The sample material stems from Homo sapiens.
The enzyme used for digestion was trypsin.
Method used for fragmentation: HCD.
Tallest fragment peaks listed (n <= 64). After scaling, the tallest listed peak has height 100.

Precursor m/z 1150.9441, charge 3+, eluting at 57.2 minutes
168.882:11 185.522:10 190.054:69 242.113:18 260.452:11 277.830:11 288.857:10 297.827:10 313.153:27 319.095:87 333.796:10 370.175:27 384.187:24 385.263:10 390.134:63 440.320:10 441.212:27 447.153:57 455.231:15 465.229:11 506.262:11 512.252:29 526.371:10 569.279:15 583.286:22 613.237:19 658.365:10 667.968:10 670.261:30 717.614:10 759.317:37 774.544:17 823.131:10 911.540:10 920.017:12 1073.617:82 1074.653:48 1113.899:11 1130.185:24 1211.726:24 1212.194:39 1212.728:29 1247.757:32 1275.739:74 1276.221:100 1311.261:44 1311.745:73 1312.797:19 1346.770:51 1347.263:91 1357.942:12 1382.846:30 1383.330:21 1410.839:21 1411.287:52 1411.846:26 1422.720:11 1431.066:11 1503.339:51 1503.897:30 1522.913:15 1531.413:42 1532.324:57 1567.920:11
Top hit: [Acetyl]-M[Oxidation]EAGPSGAAAGAYLPPLQQVFQAPRRPGIGTVGK
Reliability: 90%
PTMs: acetylation on the N-terminus and oxidation on M1
Theoretical neutral mass: 3449.7878 Da
Mass error: +6.6 ppm
Neutral mass: 3449.810 Da
Residues whose order the peaks leave open: P5-A8, G11-L14, P15-L17, Q18-K34
Identified fragments: y17^2 920.017, y20^2 +PPL 1073.617, y24^2 1275.739, y25^2 +A 1311.261, y26^2 +A 1346.770, b1 +[Acetyl]-M[Oxidation] 190.054, b2 +E 319.095, b3 +A 390.134, b4 +G 447.153, b6-H2O 613.237, b7-H2O 670.261, internal-GPS 242.113, internal-AGPS 313.153, internal-PSGAA 384.187, y26^2+i 1347.263